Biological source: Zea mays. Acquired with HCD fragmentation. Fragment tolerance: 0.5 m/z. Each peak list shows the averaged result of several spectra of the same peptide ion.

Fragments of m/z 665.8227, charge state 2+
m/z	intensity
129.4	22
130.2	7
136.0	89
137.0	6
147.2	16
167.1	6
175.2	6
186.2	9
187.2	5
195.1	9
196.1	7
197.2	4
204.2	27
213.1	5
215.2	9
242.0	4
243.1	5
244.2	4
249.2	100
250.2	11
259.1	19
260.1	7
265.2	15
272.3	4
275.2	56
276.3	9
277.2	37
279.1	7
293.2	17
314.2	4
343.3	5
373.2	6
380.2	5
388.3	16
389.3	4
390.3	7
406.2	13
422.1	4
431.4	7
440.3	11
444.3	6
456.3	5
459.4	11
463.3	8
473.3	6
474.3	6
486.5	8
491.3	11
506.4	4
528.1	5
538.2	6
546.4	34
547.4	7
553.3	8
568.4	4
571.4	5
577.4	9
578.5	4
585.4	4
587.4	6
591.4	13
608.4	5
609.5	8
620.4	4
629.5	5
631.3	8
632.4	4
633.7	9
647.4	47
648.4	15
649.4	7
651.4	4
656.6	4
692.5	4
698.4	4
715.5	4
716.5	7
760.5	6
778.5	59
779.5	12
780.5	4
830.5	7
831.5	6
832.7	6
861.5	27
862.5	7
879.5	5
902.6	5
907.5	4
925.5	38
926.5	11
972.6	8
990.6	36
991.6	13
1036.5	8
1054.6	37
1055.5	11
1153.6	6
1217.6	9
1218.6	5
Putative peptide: IYEM[Oxidation]MTSAIAGK (0.95)
Mods: oxidation on M4 | Theoretical neutral mass: 1329.6309 Da | Matched intensity: 58% | Order taken from the database: none
Fragment matches:
mz,ion
136.0,imm Y
147.2,y1+
186.2,y2-H2O+
204.2,y2+
249.2,a2+
259.1,b2-H2O+
275.2,y3+
277.2,b2+
388.3,y4+
389.3,y4+ isotope
406.2,b3+
459.4,y5+
463.3,y9++
546.4,y6+
547.4,y6+ isotope
553.3,b4+
629.5,y7-H2O+
647.4,y7+
648.4,y7+ isotope
760.5,y8-H2O+
778.5,y8+
779.5,y8+ isotope
907.5,y9-H2O+
925.5,y9+
926.5,y9+ isotope
1036.5,y10-H2O+
1054.6,y10+
1055.5,y10+ isotope
1217.6,y11+
1218.6,y11+ isotope